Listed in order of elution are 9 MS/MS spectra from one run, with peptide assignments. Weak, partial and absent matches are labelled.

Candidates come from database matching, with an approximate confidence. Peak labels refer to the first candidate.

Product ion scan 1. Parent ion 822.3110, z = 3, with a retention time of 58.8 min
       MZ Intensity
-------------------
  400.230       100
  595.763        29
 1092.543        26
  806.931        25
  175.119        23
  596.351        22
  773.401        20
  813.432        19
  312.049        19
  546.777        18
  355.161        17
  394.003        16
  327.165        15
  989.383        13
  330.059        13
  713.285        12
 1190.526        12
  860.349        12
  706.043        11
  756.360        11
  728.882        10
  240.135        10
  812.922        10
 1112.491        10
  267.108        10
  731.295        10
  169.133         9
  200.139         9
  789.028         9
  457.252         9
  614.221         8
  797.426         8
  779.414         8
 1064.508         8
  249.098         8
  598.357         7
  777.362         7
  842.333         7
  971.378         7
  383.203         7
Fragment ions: y1 +R (175.119) | y3 +PQ (400.230) | y5 +PV (596.351) | b2 +EH (267.108) | b6 (731.295) | b7 +E (860.349) | b8 +E (989.383) | y3-17 (383.203) | y7-98 (779.414) | b2-18 (249.098) | b5-18 (614.221) | b6-18 (713.285) | b7-18 (842.333) | b8-18 (971.378)
Top hit: EHYDSVEESS(+79.97)ESENS(+79.97)PVPQR (prob. 25%); EHYDSVEESSES(+79.97)ENS(+79.97)PVPQR (prob. 20%); EHYDSVEES(+79.97)SESENS(+79.97)PVPQR (prob. 15%); EHYDSVEESS(+79.97)ES(+79.97)ENSPVPQR (prob. 10%)

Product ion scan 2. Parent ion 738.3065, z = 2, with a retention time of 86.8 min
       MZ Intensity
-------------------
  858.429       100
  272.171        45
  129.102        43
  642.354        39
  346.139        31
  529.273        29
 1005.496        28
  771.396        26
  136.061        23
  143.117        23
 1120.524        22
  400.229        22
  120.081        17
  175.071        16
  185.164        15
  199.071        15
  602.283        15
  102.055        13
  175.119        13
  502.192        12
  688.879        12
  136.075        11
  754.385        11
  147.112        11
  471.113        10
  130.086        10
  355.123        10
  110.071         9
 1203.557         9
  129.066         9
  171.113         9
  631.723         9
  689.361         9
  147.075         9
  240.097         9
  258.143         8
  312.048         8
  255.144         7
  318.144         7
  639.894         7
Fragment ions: y1 +R (175.119) | y2 +P (272.171) | y3 +Q (400.229) | y4 +E (529.273) | y5 +L (642.354) | y6 +E (771.396) | y7 +S (858.429) | y8 +F (1005.496) | y9 +D (1120.524) | b2 +SS (175.071) | b4 +T(+79.97)D (471.113) | y2-17 (255.144) | y10-98 (1203.557) | y10-98^2+ (602.283) | a2 (147.075) | E immonium (102.055) | F immonium (120.081)
Top hit: SST(+79.97)DFSELEQPR (prob. 98%)
Molecular formula: C58H91N16O27P
Precursor mass error: +0.5 ppm
Explained intensity: 57%
Order not shown by the fragments: none

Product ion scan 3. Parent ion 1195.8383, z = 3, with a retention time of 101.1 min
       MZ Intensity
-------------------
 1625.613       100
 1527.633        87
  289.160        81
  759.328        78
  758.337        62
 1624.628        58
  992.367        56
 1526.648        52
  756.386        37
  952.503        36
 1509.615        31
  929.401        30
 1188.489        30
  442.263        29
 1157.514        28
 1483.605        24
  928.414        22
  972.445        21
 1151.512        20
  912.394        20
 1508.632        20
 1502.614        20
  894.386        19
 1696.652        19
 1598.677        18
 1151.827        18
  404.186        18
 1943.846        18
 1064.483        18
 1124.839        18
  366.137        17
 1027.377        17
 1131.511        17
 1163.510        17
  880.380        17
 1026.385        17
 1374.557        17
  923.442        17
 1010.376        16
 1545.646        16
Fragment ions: y2 +NR (289.160) | y3 +D (404.186) | y6 +PEQ (758.337) | y8 +TS(+79.97) (1026.385) | y13 (1624.628) | b8 (1010.376) | b26^2+ (1527.633) | y8-98 (928.414) | y13-98 (1526.648) | b8-98 (912.394) | b8-18 (992.367) | b10-18 (1188.489) | b12-18 (1374.557) | b13-18 (1502.614) | b15-18^2+ (880.380) | b17-18 (1943.846) | b17-18^2+ (972.445) | int. KELA (442.263)
Top hit: ETS(+79.97)PTREEPVGEQKELAPAWEDTS(+79.97)PEQDNR (prob. 40%); ETS(+79.97)PTREEPVGEQKELAPAWEDT(+79.97)SPEQDNR (prob. 5%); ET(+79.97)SPTREEPVGEQKELAPAWEDTS(+79.97)PEQDNR (prob. 5%); ETSPT(+79.97)REEPVGEQKELAPAWEDTS(+79.97)PEQDNR (prob. 5%)

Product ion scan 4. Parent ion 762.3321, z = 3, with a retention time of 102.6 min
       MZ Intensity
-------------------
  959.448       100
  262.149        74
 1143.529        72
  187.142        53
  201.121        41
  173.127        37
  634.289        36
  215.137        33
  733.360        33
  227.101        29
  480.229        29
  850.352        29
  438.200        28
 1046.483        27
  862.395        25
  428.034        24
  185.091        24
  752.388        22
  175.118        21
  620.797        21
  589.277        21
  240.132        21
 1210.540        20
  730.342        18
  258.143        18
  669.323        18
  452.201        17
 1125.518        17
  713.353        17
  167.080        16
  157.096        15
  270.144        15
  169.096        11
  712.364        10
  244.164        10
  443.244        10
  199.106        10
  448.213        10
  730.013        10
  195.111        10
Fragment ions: y1 +R (175.118) | y2 +S (262.149) | y4 +AD (448.213) | y5 +W (634.289) | y6 +V (733.360) | y7 +E (862.395) | y8 +P (959.448) | y8^2+ (480.229) | y9 +S (1046.483) | y10 +P (1143.529) | y11^2+ +P (620.797) | y12^2+ +P (669.323) | b2 +SL (201.121) | y10-18 (1125.518) | b3-98 (270.144) | a2 (173.127) | int. PS-28 (157.096) | int. PS-18 (167.080) | int. PS (185.091) | int. PP (195.111) | int. PE-28 (199.106) | int. PE (227.101)
Top hit: SLS(+79.97)PKSTS(+79.97)PPPSPEVWADSR (prob. 60%); SLS(+79.97)PKS(+79.97)TSPPPSPEVWADSR (prob. 10%); SLSPKS(+79.97)TS(+79.97)PPPSPEVWADSR (prob. 10%); SLS(+79.97)PKST(+79.97)SPPPSPEVWADSR (prob. 10%)

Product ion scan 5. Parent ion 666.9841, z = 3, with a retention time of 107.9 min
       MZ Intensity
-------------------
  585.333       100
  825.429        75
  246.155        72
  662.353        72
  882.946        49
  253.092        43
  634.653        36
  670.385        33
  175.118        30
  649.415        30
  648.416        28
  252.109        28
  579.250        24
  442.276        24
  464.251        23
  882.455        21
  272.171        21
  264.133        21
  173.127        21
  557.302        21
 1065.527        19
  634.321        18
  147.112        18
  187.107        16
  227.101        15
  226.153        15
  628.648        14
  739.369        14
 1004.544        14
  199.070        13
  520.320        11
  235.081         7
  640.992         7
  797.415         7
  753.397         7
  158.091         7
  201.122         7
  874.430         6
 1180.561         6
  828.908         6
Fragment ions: y1 +R (175.118) | y2 +A (246.155) | y5 +PLE (585.333) | y8^2+ +ARD (464.251) | y12^2+ (662.353) | y16^2+ (874.430) | b2 +HN (252.109) | y1-17 (158.091) | y14-98^2+ (753.397) | y16-98^2+ (825.429) | y17-98^2+ (882.455) | b2-17 (235.081) | parent-98^3+ (634.321) | int. SL-28 (173.127) | int. SL (201.122) | parent-98^3+ 13C (634.653)
Top hit: HNGSLS(+79.97)PGLEARDPLEAR (prob. 85%)
Molecular formula: C80H132N27O31P
Precursor mass error: -0.8 ppm
Explained intensity: 53%
Order not shown by the fragments: H1-N2, G3-S6, P7-E10, A11-D13, P14-E16

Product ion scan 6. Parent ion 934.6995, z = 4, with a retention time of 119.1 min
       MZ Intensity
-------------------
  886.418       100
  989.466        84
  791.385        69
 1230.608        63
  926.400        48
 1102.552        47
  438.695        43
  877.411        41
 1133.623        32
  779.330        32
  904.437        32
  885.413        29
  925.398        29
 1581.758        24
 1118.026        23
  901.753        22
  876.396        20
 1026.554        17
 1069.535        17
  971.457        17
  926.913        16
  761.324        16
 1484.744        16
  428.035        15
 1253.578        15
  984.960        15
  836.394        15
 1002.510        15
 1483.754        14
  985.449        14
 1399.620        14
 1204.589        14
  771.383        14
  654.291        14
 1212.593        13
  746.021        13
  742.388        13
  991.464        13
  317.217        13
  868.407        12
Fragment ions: y10 (1133.623) | y14 (1581.758) | y14^2+ (791.385) | y16^2+ +PE (904.437) | y20^2+ (1118.026) | y23^2+ +PSS (1253.578) | b8 (779.330) | b9^2+ +P (438.695) | b10 +L (989.466) | b11 +I (1102.552) | b12 +Q (1230.608) | y23-98^2+ (1204.589) | b8-18 (761.324) | b10-18 (971.457) | b12-18 (1212.593) | int. PAVC(+57.02)PE (654.291)
Top hit: HPTPGSSDPLIQPSSPAVC(+57.02)PEPPSS(+79.97)PKYVSSVTPR (prob. 50%); HPTPGSSDPLIQPSSPAVC(+57.02)PEPPS(+79.97)SPKYVSSVTPR (prob. 10%); HPTPGSSDPLIQPSSPAVC(+57.02)PEPPSSPKYVSS(+79.97)VTPR (prob. 10%); HPTPGSSDPLIQPSSPAVC(+57.02)PEPPSSPKYVS(+79.97)SVTPR (prob. 10%)

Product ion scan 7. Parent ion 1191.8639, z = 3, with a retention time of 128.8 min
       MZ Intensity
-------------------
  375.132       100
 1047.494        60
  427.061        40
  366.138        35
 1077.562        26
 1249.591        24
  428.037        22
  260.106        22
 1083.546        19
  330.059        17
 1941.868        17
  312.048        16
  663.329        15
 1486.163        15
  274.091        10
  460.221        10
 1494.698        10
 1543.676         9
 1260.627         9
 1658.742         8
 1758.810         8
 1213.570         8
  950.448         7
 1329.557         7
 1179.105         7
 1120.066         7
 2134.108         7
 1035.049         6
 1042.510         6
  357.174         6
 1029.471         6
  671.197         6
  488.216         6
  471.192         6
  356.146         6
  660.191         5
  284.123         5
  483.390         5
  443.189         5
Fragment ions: y6 (663.329) | y9 +GTE (950.448) | y10 +P (1047.494) | y12 +TT (1249.591) | y26^2+ (1543.676) | b2 +MQ (260.106) | b3 +D (375.132) | b4 +L (488.216) | y26-98^2+ (1494.698) | b4-17 (471.192) | b26-98^2+ (1486.163) | a4 (460.221) | int. PEE (356.146) | int. QDL (357.174)
Top hit: MQDLPEES(+79.97)SLEYRQEYFVTTPGTEASETQK (prob. 35%); MQDLPEESS(+79.97)LEYRQEYFVTTPGTEASETQK (prob. 30%); MQDLPEESSLEYRQEYFVTT(+79.97)PGTEASETQK (prob. 10%); MQDLPEESSLEYRQEY(+79.97)FVTTPGTEASETQK (prob. 5%)

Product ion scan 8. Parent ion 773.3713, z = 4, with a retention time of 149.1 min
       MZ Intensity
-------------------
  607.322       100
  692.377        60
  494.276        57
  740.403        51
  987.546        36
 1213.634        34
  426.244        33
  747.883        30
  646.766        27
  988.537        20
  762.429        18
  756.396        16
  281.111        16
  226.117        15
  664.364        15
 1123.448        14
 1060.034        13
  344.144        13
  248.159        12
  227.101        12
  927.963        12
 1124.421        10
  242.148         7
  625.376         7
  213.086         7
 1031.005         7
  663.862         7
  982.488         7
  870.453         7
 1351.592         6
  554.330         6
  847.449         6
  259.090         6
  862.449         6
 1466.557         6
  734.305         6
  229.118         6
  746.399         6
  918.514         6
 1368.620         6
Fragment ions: y4 (426.244) | y5 +K (554.330) | y6 +A (625.376) | y7 +H (762.429) | y9 +PQ (987.546) | y9^2+ (494.276) | y11 +PE (1213.634) | y11^2+ (607.322) | y12^2+ +L (663.862) | y13^2+ +G (692.377) | y14^2+ +Q (756.396) | y16^2+ +DL (870.453) | y17^2+ +D (927.963) | b10 (1123.448) | b13 +LDD (1466.557) | y14-17^2+ (747.883) | b13-98 (1368.620) | int. PQ (226.117) | int. PE (227.101) | int. LD (229.118) | int. LQ (242.148) | int. LDD (344.144)
Top hit: SS(+79.97)PAWRSEAALDDLQGLPEPQHAKPGPR (prob. 65%); S(+79.97)SPAWRSEAALDDLQGLPEPQHAKPGPR (prob. 15%); SSPAWRS(+79.97)EAALDDLQGLPEPQHAKPGPR (prob. 10%)

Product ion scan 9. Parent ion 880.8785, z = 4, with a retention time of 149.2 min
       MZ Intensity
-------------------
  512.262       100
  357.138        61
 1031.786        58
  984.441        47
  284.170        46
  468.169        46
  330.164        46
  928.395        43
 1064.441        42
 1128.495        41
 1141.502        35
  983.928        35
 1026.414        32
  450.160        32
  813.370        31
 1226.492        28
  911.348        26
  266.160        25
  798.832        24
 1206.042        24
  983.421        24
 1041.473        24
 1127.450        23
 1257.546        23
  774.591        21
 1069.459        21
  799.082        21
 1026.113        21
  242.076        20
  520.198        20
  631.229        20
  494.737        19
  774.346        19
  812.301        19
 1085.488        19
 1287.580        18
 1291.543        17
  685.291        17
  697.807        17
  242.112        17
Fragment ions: y2 +HK (284.170) | y4 +PM (512.262) | y7 +TMS(+79.97) (911.348) | y10 +SID (1226.492) | y27^3+ (1064.441) | b3 +SIE (330.164) | y2-18 (266.160) | y7-98 (813.370) | y8-98 (928.395) | y9-98 (1041.473) | y11-98 (1257.546) | y12-98^2+ (697.807) | y21-98^2+ (1206.042) | y22-98^2+ (1287.580) | int. PGS (242.112) | int. PGSD (357.138) | int. PGSDY (520.198)
Top hit: SIEPGSDYYELSDTRESVHESIDTMS(+79.97)PMHK (prob. 80%); SIEPGSDYYELSDTRESVHESIDT(+79.97)MSPMHK (prob. 5%)

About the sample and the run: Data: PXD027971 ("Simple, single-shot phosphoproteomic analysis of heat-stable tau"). Organisms in this study: Macaca mulatta and Rattus norvegicus. Experimental condition: material: dorsolateral prefrontal cortex; time: 28.6 years of age; age group: aged; extract: heat-stable fraction, TiO2 phosphopeptide enrichment. The enzyme used for digestion was trypsin. The data come from Q Exactive.